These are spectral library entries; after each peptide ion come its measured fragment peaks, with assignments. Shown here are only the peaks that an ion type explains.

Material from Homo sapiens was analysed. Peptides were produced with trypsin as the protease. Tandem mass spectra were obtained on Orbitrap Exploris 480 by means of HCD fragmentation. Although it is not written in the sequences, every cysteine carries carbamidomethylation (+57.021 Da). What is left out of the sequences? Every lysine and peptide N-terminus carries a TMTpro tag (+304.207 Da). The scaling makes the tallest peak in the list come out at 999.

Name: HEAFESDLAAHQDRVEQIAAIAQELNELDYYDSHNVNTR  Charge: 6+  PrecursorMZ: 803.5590
{110.07, 286} <imm H>
{120.08, 133} <imm F>
{136.08, 333} <imm Y>
{244.09, 169} <int QD>
{286.16, 177} <b(2)^2+>
{321.68, 187} <b(3)^2+>
{357.18, 114} <int VEQ>
{390.21, 149} <y(3)>
{442.27, 149} <b(1)>
{459.74, 122} <b(5)^2+>
{560.77, 378} <b(7)^2+>
{603.32, 275} <y(5)>
{617.31, 148} <b(8)^2+>
{634.79, 149} <y(10)^2+>
{692.30, 147} <y(11)^2+>
{714.02, 191} <b(16)^3+>
{740.39, 143} <y(6)>
{748.84, 148} <y(12)^2+>
{756.70, 999} <b(17)^3+>
{794.40, 338} <b(18)^3+>
{818.08, 628} <b(19)^3+>
{827.41, 375} <y(7)>
{841.76, 640} <b(20)^3+>
{942.44, 381} <y(8)>
{1070.53, 164} <b(16)^2+>
{1105.50, 356} <y(9)>
{1134.55, 171} <b(17)^2+>
{1226.62, 133} <b(19)^2+>
{1262.13, 185} <b(20)^2+>
{1268.56, 256} <y(10)>
{1383.60, 208} <y(11)>
Chance of being right: 99%

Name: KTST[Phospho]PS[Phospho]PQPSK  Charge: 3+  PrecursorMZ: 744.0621
{226.12, 53} <int PQ>
{305.21, 91} <tag ion>
{419.79, 68} <b(2)^2+>
{451.32, 151} <y(1)>
{463.30, 80} <b(3)^2+>
{504.82, 594} <b(4)-H3PO4^2+>
{538.35, 98} <y(2)>
{635.40, 999} <y(3)>
{636.85, 121} <b(6)-H3PO4^2+>
{737.52, 53} <b(1)>
{746.44, 49} <y(4)-NH3>
{838.56, 48} <b(2)>
{860.52, 261} <y(5)>
{1008.64, 156} <b(4)-H3PO4>
{1026.59, 136} <y(7)-H3PO4>
Chance of being right: 98%

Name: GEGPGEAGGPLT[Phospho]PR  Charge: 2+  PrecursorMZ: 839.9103
{175.12, 120} <y(1)>
{255.15, 59} <y(2)-NH3>
{272.17, 779} <y(2)>
{305.21, 43} <tag ion>
{355.21, 58} <y(3)-H3PO4>
{362.24, 47} <b(1)>
{463.28, 42} <a(2)>
{491.28, 130} <b(2)>
{548.30, 77} <b(3)>
{565.35, 37} <y(5)-H3PO4>
{622.37, 54} <y(6)-H3PO4>
{750.43, 103} <y(8)-H3PO4>
{790.92, 999} <precursor-H3PO4^2+>
{803.42, 36} <a(6)>
{831.42, 135} <b(6)>
{902.45, 84} <b(7)>
{959.48, 69} <b(8)>
{1016.50, 157} <b(9)>
{1033.54, 63} <y(11)-H3PO4>
{1090.56, 153} <y(12)-H3PO4>
{1226.64, 35} <b(11)>
{1309.67, 180} <b(12)-H3PO4>
Chance of being right: 99%

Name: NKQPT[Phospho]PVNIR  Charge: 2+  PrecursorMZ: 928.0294
{175.12, 96} <y(1)>
{288.20, 38} <y(2)>
{305.21, 65} <tag ion>
{385.22, 31} <y(3)-NH3>
{402.25, 50} <y(3)>
{580.36, 53} <b(5)-H3PO4^2+>
{598.37, 670} <y(5)>
{778.46, 168} <y(7)-H3PO4>
{851.56, 84} <b(2)>
{879.04, 999} <precursor-H3PO4^2+>
{951.62, 48} <a(3)>
{979.62, 207} <b(3)>
{1159.71, 218} <b(5)-H3PO4>
Chance of being right: 99%

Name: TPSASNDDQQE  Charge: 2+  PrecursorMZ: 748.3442
{148.06, 69} <y(1)>
{202.08, 65} <int SN>
{231.06, 46} <int DD>
{244.09, 47} <int DQ>
{258.11, 342} <y(2)-H2O>
{259.09, 250} <y(2)-NH3>
{276.12, 83} <y(2)>
{305.21, 140} <tag ion>
{378.27, 124} <a(1)>
{386.17, 57} <y(3)-H2O>
{406.26, 999} <b(1)>
{432.14, 53} <int SNDD>
{562.35, 56} <a(3)>
{572.23, 68} <int PSASND>
{572.34, 122} <b(3)-H2O>
{590.35, 430} <b(3)>
{633.39, 145} <a(4)>
{643.37, 106} <b(4)-H2O>
{661.38, 507} <b(4)>
{730.41, 101} <b(5)-H2O>
{862.46, 94} <b(6)>
{977.48, 110} <b(7)>
{1092.51, 203} <b(8)>
{1220.57, 48} <b(9)>
Chance of being right: 99%